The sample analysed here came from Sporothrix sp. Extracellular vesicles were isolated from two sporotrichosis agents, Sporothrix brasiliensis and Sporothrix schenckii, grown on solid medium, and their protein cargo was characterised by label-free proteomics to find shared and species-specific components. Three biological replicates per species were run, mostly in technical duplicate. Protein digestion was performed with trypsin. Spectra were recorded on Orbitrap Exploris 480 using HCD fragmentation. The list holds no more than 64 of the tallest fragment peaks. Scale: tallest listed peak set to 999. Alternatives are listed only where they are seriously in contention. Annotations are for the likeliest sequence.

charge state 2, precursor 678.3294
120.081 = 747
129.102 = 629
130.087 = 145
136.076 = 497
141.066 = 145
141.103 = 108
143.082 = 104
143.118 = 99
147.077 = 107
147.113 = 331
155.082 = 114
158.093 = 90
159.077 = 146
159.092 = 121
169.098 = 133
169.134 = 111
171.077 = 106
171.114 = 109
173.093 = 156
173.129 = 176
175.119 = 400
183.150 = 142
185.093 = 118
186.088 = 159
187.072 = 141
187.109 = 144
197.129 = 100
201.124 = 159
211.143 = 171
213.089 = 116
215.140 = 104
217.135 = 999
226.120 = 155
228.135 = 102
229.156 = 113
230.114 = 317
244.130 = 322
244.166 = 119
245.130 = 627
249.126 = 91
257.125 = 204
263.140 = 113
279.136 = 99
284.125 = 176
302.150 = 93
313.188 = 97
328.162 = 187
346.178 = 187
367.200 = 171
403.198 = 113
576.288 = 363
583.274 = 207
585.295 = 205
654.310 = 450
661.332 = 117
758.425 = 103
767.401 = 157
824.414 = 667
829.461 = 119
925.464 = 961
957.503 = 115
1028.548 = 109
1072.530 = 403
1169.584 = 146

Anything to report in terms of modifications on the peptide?
No modifications to list.

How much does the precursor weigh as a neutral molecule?
Evaluating 2 × (m/z − 1.00728) gives 1354.644 Da.

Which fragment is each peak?
147.113 [y1], 367.200 [y3], 583.274 [y5], 654.310 [y6], 767.401 [y7], 824.414 [y8], 925.464 [y9], 1072.530 [y10], 1169.584 [y11], 585.295 [y11²⁺], 187.072 [b2], 284.125 [b3], 129.102 [y1-H2O], 130.087 [y1-NH3], 576.288 [y11-H2O²⁺], 159.077 [a2], 143.118 [int(GI-CO)], 171.114 [int(GI)], 185.093 [int(DP-CO)], 213.089 [int(DP)], 217.135 [int(PF-CO)], 245.130 [int(PF)], 249.126 [int(FT)], 346.178 [int(PFT)], 403.198 [int(PFTG)], 120.081 [immonium F], 136.076 [immonium Y]

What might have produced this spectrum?
ADPFTGIASEGYK (secure)